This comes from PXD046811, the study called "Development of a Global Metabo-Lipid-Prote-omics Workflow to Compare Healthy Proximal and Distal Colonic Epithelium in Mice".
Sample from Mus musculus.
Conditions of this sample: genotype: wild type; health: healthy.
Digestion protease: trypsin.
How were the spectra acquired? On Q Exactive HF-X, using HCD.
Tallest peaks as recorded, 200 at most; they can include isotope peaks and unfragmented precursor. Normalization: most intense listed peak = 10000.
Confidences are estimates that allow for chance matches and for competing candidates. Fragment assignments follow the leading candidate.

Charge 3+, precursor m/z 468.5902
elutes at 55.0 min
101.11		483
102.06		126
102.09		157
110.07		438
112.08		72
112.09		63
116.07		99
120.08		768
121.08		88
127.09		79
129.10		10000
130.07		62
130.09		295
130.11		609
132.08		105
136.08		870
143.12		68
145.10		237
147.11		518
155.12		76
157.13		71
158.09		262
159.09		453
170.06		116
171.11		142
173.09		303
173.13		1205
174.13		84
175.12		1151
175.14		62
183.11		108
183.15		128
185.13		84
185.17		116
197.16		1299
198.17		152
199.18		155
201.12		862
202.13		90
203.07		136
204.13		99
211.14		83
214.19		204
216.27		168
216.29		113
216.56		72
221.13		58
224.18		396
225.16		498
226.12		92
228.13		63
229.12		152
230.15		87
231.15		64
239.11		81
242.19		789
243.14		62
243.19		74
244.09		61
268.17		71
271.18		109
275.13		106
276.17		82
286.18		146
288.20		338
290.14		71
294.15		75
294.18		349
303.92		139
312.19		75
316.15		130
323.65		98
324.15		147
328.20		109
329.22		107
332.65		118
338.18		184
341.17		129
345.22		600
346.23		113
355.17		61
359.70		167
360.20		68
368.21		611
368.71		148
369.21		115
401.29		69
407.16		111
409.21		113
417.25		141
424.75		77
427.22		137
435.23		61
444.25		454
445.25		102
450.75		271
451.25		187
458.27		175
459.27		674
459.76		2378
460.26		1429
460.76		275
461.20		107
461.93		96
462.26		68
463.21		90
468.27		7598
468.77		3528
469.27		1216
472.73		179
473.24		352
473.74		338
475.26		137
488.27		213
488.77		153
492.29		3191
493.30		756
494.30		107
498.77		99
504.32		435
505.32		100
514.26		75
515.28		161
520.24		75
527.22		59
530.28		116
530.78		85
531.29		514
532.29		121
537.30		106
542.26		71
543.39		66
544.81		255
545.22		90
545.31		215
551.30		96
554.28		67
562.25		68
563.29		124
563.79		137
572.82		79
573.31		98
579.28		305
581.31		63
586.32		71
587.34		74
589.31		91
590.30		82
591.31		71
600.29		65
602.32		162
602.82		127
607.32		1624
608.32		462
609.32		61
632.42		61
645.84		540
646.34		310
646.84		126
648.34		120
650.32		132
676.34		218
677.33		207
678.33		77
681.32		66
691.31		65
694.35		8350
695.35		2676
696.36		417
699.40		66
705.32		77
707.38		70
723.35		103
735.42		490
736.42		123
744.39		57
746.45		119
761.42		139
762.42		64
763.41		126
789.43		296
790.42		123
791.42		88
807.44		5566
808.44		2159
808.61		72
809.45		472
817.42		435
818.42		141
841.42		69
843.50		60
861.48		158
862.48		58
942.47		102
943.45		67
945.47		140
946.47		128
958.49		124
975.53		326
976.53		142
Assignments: 101.11 (immonium K), 120.08 (immonium F), 121.08 (immonium F 13C), 129.10 (y1-H2O), 130.09 (y1-NH3), 130.11 (y1-H2O 13C), 147.11 (y1), 173.13 (a2), 174.13 (a2 13C), 183.11 (b2-H2O), 201.12 (b2), 202.13 (b2 13C), 204.13 (y3^2+), 276.17 (y2-H2O), 294.18 (y2), 316.15 (b3), 488.27 (y8^2+), 488.77 (y8^2+ 13C), 504.32 (y4), 505.32 (y4 13C), 544.81 (y9^2+), 545.31 (y9^2+ 13C), 602.32 (y10^2+), 602.82 (y10^2+ 13C), 632.42 (y5), 645.84 (y11^2+), 646.34 (y11^2+ 13C), 646.84 (y11^2+ 13C2), 746.45 (y6), 861.48 (y7), 862.48 (y7 13C), 958.49 (y8-NH3), 975.53 (y8), 976.53 (y8 13C)
Possible identities: {"LSDINDNKPIFK": "90%"}
Modifications: none; Elemental formula: C63H102N16O20; Monoisotopic mass: 1402.7456 Da; Precursor error: +2.2 ppm; Bonds covered: 11 of 11; Source protein: Cadherin 19, type 2 (Cdh19, E9Q3A7); Residues: 244-255; Taxon: Mus musculus; Measured neutral mass: 1402.749 Da
Looks chimeric with: KLSDFGIR, 2+, precursor 468.27. Ions: 175.12 (y1), 242.19 (b2), 288.20 (y2), 329.22 (b3), 345.22 (y3), 444.25 (b4), 492.29 (y4), 607.32 (y5), 648.34 (b6), 694.35 (y6), 761.42 (b7), 807.44 (y7)